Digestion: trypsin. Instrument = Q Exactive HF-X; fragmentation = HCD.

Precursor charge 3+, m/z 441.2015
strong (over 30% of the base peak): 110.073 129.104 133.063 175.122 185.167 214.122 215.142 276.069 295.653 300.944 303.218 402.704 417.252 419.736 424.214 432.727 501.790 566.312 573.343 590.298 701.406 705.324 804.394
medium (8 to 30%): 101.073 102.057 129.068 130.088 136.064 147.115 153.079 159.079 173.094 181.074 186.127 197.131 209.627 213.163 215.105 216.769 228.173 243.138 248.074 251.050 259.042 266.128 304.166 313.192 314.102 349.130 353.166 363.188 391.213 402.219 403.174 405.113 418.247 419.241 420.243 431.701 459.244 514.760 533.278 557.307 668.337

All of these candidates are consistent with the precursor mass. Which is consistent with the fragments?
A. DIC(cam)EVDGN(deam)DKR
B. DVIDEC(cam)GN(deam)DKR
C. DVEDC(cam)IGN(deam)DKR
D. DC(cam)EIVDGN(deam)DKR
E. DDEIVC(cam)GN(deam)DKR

D fits best.

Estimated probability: 0.99
Peaks accounted for: 175.122 = y1 +R | 303.218 = y2 +K | 418.247 = y3 +D | 209.627 = y3 2+ | 533.278 = y4 +N(deam) | 590.298 = y5 +G | 295.653 = y5 2+ | 705.324 = y6 +D | 353.166 = y6 2+ | 804.394 = y7 +V | 402.704 = y7 2+ | 459.244 = y8 2+ +I | 276.069 = b2 +DC(cam) | 405.113 = b3 +E | 514.760 = y9-H2O 2+ | 248.074 = a2 | 102.057 = immonium E